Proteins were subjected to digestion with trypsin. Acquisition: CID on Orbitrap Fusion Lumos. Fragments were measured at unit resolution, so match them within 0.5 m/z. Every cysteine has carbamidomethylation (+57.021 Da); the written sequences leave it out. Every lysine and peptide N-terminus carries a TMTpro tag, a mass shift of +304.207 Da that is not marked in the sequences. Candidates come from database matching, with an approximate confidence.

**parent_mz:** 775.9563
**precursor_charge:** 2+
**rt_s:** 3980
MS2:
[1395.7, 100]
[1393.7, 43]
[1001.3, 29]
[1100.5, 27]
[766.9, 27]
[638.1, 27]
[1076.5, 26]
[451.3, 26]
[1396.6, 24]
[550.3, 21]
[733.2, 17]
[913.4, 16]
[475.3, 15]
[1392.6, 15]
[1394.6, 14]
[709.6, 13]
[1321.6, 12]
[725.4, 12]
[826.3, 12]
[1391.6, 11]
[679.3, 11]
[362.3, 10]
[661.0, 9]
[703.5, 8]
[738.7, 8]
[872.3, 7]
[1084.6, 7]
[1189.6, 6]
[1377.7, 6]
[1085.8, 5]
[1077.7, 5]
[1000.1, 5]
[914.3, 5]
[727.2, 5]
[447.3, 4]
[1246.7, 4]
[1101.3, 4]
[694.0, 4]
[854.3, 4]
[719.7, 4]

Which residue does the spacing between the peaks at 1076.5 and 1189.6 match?
The interval measures 113.1 and matches leucine or isoleucine (L/I), residue mass 113.1.

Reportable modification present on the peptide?
No, there is none to report.

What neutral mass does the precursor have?
1549.898 Da, obtained as 2 × (m/z − 1.00728).

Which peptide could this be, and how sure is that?
GLYSFEVK, probability 99%

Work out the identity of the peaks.
451.3 (y1), 550.3 (y2), 679.3 (y3), 826.3 (y4), 913.4 (y5), 1076.5 (y6), 1189.6 (y7), 362.3 (b1), 475.3 (b2), 638.1 (b3), 725.4 (b4), 872.3 (b5), 1001.3 (b6), 1100.5 (b7), 854.3 (b5-H2O), 447.3 (a2), 766.9 (parent-H2O++), 914.3 (y5 isotope), 1077.7 (y6 isotope), 1101.3 (b7 isotope)

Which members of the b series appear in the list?
b1, b2, b3, b4, b5, b6 and b7.

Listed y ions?
y1, y2, y3, y4, y5, y6 and y7.

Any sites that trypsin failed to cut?
No missed sites.

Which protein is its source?
Titin (TTN, Q8WZ42), residues 7640 to 7647.